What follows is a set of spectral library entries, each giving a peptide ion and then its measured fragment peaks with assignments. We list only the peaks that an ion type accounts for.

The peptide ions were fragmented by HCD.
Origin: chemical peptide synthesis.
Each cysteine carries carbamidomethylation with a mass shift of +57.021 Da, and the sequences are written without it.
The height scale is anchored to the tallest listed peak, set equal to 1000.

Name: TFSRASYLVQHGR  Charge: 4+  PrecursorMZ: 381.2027
110.071 <113> immonium H
120.081 <832> immonium F
136.076 <98> immonium Y
175.119 <108> y1
185.103 <100> y3^2+
221.128 <741> a2
232.140 <152> y2
240.618 <84> y4-NH3^2+
298.667 <132> y5^2+
369.199 <516> y3
425.230 <1000> y11^3+
474.253 <691> y12^3+
480.229 <176> y4-NH3
497.258 <748> y4
596.326 <311> y5
Match confidence: confident

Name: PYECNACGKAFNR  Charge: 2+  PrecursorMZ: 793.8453
175.118 <58> y1
233.127 <80> a2
261.123 <64> b2
289.161 <59> y2
390.164 <132> b3
436.229 <106> y3
507.269 <213> y4
550.195 <79> b4
599.270 <150> y10^2+
655.283 <42> y11-NH3^2+
663.789 <388> y11^2+
718.242 <42> b6-NH3
735.274 <55> b6
745.318 <225> y12^2+
784.837 <324> precursor-H2O^2+
785.333 <1000> precursor-NH3^2+
852.422 <161> y7
895.306 <45> b7
1037.498 <84> y9
1080.419 <96> b9
1151.469 <43> b10
1197.508 <132> y10
1298.521 <52> b11
1326.574 <104> y11
1412.569 <67> b12
Match confidence: confident

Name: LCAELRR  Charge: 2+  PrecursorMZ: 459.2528
112.087 <144> immonium R-NH3
133.043 <77> immonium C(cam)
175.119 <712> y1
246.127 <193> a2
274.122 <402> b2
322.696 <181> y5^2+
345.159 <106> b3
361.116 <70> CAE internal
394.198 <269> y6-NH3^2+
402.711 <1000> y6^2+
427.278 <157> y3-NH3
444.304 <188> y3
450.246 <125> precursor-H2O^2+
450.742 <310> precursor-NH3^2+
470.272 <78> AELR internal
474.201 <105> b4
556.320 <219> y4-NH3
573.346 <104> y4
627.357 <816> y5-NH3
644.384 <412> y5
715.391 <66> a6
743.387 <238> b6
787.388 <569> y6-NH3
804.417 <192> y6
Match confidence: confident

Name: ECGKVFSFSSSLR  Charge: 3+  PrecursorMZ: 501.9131
120.081 <609> immonium F
175.119 <49> y1
186.124 <54> GK internal
207.113 <98> FS-CO internal
235.108 <80> FS internal
272.070 <71> b2-H2O
275.153 <88> y5^2+
348.687 <75> y6^2+
375.235 <165> y3
383.198 <39> y7-H2O^2+
395.680 <82> b7-H2O^2+
457.185 <54> b4-H2O
462.267 <518> y4
512.730 <51> b9-H2O^2+
531.288 <40> y5-H2O
549.299 <1000> y5
556.255 <183> b5-H2O
607.829 <223> y11^2+
687.845 <89> y12^2+
696.367 <272> y6
703.323 <184> b6-H2O
783.399 <164> y7
790.354 <274> b7-H2O
808.365 <49> b7
930.469 <43> y8
937.423 <78> b8-H2O
Match confidence: confident

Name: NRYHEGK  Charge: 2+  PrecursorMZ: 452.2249
110.072 <83> immonium H
129.102 <684> y1-H2O
130.086 <196> y1-NH3
147.113 <288> y1
186.124 <240> y2-H2O
187.107 <72> y2-NH3
204.134 <926> y2
254.124 <156> b2-NH3
267.109 <56> HE internal
271.151 <212> b2
286.140 <367> b4^2+
315.166 <444> y3-H2O
333.177 <245> y3
350.661 <379> b5^2+
379.172 <458> b6^2+
406.219 <64> a3
434.214 <278> b3
443.220 <643> precursor-H2O^2+
443.715 <603> precursor-NH3^2+
470.235 <75> y4
543.278 <316> a4
554.245 <109> b4-NH3
571.273 <1000> b4
633.298 <96> y5
672.320 <296> a5
683.290 <97> b5-NH3
700.316 <715> b5
729.346 <87> a6
757.337 <335> b6
Match confidence: confident

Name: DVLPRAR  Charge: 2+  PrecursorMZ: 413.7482
112.087 <39> immonium R-NH3
175.119 <194> y1
187.108 <528> a2
215.103 <379> b2
241.646 <123> y4-NH3^2+
246.156 <41> y2
250.159 <256> y4^2+
298.187 <77> y5-NH3^2+
306.701 <233> y5^2+
356.235 <1000> y6^2+
385.230 <138> y3-NH3
404.744 <31> precursor-H2O^2+
405.236 <102> precursor-NH3^2+
482.283 <681> y4-NH3
499.310 <342> y4
581.341 <47> b5
595.368 <256> y5-NH3
612.395 <85> y5
624.381 <44> a6
652.379 <27> b6
Match confidence: confident